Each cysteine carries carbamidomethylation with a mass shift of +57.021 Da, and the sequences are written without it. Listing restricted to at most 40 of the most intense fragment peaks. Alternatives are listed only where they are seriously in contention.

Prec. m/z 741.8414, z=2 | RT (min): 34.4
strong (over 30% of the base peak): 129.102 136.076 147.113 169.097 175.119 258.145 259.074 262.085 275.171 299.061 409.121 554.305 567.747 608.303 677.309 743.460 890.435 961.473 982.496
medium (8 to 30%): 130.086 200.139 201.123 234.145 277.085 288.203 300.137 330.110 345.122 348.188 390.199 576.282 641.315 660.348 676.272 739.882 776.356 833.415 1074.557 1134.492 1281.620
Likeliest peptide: M(+15.99)NM(+15.99)LAGPQPYGGSK
Match confidence: very high
Other possibilities: none close
Mods: oxidation on M1 and oxidation on M3; Elemental formula: C62H99N17O21S2; Theoretical neutral mass: 1481.6643 Da; Explained intensity: 44%; Backbone bonds with an ion: 9 of 13; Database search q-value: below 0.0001; Organism: Homo sapiens; Measured neutral mass: 1481.668 Da; Order not fixed by the main ion series: M1-N2, P7-Q8, P9-Y10
Explained peaks: 129.10 is y1-H2O, 890.44 is y9, 608.30 is y6, 961.47 is y10, 409.12 is b3, 147.11 is y1, 262.09 is b2, 136.08 is immonium Y, 1074.56 is y11, 348.19 is y4, 345.12 is b3-CH4SO, 130.09 is y1-NH3, 833.42 is y8, 234.15 is y2

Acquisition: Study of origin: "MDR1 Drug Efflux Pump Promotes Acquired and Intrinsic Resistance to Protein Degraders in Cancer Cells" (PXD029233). Organism: Homo sapiens. Sample details: strain: SUM159; material: cancer cells; resistance: MZ1-resistant; extract: total proteome. Digestion was done with trypsin. Spectra were acquired by HCD fragmentation.